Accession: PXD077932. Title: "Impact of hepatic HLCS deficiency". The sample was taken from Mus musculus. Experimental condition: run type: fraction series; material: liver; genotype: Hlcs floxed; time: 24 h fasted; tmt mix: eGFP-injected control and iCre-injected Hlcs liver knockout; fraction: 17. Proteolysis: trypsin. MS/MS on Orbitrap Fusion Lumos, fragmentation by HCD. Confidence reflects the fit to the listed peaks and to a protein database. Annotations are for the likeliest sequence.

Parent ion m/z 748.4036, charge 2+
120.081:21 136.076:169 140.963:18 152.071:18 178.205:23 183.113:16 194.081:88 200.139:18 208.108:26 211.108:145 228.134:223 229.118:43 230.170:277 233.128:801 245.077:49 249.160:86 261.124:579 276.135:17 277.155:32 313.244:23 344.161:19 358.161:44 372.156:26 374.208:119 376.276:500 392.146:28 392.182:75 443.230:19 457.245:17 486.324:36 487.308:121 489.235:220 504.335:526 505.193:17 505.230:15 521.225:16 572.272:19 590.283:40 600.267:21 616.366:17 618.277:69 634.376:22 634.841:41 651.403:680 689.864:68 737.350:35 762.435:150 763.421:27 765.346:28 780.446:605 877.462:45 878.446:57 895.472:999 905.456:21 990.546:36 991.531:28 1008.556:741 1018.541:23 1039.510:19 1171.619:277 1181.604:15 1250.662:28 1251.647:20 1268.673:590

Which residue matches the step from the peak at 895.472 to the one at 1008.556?
Here the gap is 113.084, a match for leucine or isoleucine (L/I) with its residue mass of 113.084.

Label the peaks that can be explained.
120.081,imm F
136.076,imm Y
200.139,a2+
211.108,b2-NH3+
228.134,b2+
229.118,internal LD
230.170,tag ion
233.128,internal PY-CO
245.077,internal DE
249.160,internal YL-CO
261.124,internal PY
276.135,internal FQ
277.155,internal YL
358.161,internal LDE
374.208,internal PYL
376.276,y1+
392.146,internal DEF
392.182,internal YLD
486.324,y2-H2O+
487.308,y2-NH3+
489.235,internal PYLD
504.335,y2+
505.230,internal LDEF
521.225,internal YLDE
618.277,internal PYLDE
634.376,y3-NH3+
634.841,y8++
651.403,y3+
689.864,y9-H2O++
762.435,y4-H2O+
763.421,y4-NH3+
765.346,internal PYLDEF
780.446,y4+
877.462,y5-H2O+
878.446,y5-NH3+
895.472,y5+
990.546,y6-H2O+
991.531,y6-NH3+
1008.556,y6+
1171.619,y7+
1250.662,y8-H2O+
1251.647,y8-NH3+
1268.673,y8+

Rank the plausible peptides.
VQPYLDEFQK[TMT6plex]
Probability: 99%
Runners-up: none in contention